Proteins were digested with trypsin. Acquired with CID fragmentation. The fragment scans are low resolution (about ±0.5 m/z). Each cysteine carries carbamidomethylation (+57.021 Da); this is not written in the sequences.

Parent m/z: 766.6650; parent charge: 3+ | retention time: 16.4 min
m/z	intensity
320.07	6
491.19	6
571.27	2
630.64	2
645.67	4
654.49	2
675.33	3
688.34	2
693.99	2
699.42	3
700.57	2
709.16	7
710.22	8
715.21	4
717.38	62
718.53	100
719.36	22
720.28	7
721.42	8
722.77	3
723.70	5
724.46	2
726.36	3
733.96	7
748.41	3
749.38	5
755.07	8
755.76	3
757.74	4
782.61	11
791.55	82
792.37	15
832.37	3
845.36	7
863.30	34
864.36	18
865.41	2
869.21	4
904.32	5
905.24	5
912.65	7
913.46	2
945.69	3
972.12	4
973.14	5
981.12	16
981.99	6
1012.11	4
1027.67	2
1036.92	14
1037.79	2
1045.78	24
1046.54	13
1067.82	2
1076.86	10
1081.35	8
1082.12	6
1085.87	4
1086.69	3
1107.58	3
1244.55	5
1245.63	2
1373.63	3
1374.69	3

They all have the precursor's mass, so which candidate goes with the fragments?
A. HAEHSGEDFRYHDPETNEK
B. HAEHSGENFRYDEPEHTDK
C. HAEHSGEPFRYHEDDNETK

Result: A, HAEHSGEDFRYHDPETNEK. Counting the matched b and y ions gives 16 for A, 11 for B and 12 for C.

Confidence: high, 99%
Fragment ions: y_4 491.19; y_6 717.38; y_7 832.37; y_11(2+) 718.53; y_15(2+) 912.65; y_16(2+) 981.12; y_17(2+) 1045.78; y_18(3+) 721.42; b_7 748.41; b_8 863.30; b_12(2+) 733.96; b_13(2+) 791.55; b_17(2+) 1012.11; b_18(2+) 1076.86; b_3-18 320.07; b_8-18 845.36; y_17-17(2+) or y_17-18(2+) 1036.92; b_8+i 864.36